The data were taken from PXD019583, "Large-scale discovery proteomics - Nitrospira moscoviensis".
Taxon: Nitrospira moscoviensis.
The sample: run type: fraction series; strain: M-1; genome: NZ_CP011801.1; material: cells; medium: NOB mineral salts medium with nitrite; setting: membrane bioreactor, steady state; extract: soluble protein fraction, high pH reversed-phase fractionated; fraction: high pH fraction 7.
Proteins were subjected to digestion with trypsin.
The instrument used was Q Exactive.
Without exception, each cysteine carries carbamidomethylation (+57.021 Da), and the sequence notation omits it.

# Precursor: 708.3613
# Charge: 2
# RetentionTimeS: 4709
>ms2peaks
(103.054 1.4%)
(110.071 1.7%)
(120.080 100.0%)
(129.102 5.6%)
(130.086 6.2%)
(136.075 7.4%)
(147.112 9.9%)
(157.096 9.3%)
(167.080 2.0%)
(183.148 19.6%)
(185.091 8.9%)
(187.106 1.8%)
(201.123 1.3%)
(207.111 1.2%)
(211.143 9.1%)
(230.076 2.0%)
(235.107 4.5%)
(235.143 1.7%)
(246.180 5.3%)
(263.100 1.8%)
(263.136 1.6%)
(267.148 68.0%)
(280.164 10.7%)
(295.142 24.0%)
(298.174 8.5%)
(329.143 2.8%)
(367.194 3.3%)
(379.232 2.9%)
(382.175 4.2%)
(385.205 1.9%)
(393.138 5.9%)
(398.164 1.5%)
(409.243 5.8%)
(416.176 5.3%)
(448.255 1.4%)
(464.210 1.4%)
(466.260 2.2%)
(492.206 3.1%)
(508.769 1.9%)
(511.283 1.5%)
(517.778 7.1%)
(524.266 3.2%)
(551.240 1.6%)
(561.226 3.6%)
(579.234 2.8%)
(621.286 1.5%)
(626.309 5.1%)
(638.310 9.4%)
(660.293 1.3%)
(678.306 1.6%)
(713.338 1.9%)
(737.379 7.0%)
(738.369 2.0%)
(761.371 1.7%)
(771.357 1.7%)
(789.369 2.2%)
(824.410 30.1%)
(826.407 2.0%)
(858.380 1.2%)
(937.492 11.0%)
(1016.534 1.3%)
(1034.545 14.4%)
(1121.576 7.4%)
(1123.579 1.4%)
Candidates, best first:
  FFSPLSVNDYVK: confident
Modified residues: none
Elemental formula: C68H98N14O19
Calculated monoisotopic mass: 1414.7133 Da
Explained intensity: 91%
Bonds covered: 10 of 11
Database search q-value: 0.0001
Organism: Nitrospira moscoviensis
Measured neutral mass: 1414.708 Da
Order not shown by the fragments: none
Peak assignments: 147.112: y1, 246.180: y2, 409.243: y3, 524.266: y4, 638.310: y5, 737.379: y6, 824.410: y7, 937.492: y8, 1034.545: y9, 517.778: y9++, 1121.576: y10, 295.142: b2, 382.175: b3, 129.102: y1-H2O, 130.086: y1-NH3, 621.286: y5-NH3, 1016.534: y9-H2O, 508.769: y9-H2O++, 626.309: y11-NH3++, 267.148: a2, 157.096: internal SP-CO, 167.080: internal SP-H2O, 183.148: internal PL-CO, 185.091: internal SP, 187.106: internal SV, 201.123: internal LS, 207.111: internal FS-CO, 211.143: internal PL, 230.076: internal ND, 235.107: internal FS, 235.143: internal YV-CO, 263.136: internal YV, 280.164: internal SPL-H2O, 298.174: internal SPL, 329.143: internal VND, 385.205: internal SPLS, 393.138: internal NDY, 416.176: internal SVND, 492.206: internal VNDY, 511.283: internal PLSVN, 120.080: F immonium, 136.075: Y immonium